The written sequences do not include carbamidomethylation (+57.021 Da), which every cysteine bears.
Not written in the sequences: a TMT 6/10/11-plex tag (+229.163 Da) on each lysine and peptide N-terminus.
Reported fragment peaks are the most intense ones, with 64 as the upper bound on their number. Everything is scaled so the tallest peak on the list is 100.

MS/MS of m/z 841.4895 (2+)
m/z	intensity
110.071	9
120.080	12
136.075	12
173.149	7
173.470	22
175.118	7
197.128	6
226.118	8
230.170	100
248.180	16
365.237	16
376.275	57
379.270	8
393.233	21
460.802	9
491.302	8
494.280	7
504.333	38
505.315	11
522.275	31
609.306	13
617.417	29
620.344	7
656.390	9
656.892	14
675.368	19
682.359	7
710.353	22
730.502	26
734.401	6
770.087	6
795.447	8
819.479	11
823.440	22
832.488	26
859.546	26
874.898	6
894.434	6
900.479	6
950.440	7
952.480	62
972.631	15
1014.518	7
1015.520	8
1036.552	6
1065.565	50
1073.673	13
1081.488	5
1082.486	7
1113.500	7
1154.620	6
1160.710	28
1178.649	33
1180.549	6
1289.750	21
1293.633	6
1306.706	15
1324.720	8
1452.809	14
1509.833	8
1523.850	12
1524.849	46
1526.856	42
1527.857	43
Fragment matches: 376.275 is y1 +K, 504.333 is y2 +Q, 617.417 is y3 +L, 730.502 is y4 +L, 859.546 is y5 +E, 972.631 is y6 +L, 1073.673 is y7 +T, 1160.710 is y8 +S, 1289.750 is y9 +E, 393.233 is b1 +Y, 522.275 is b2 +E, 609.306 is b3 +S, 710.353 is b4 +T, 823.440 is b5 +L, 952.480 is b6 +E, 1065.565 is b7 +L, 1178.649 is b8 +L, 1306.706 is b9 +Q, 365.237 is a1, 494.280 is a2, 682.359 is a4, 795.447 is a5, 832.488 is precursor-H2O^2+, 136.075 is immonium Y, 230.170 is cleaved tag
Candidate: YESTLELLQK (0.99)
Elemental formula: C71[13C]8H130N14[15N]2O23; Calculated mass: 1680.9704 Da; Precursor error: -3.5 ppm; Matched intensity: 61%; Source protein: Endoplasmic reticulum junction formation protein lunapark (CTHT_0011300, G0S0U8); Organism: Chaetomium thermophilum; Residues whose order the peaks leave open: none

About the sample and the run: The sample analysed here came from Thermochaetoides thermophila. Sample details: strain: CGMCC 3.17990; material: mycelium; medium: CCM medium; time: 3 days growth; temperature: 30, 50 and 55 °C mixed in one TMT set; fraction: 6. Digested with trypsin. Fragmentation by HCD; spectra measured on Q Exactive Plus.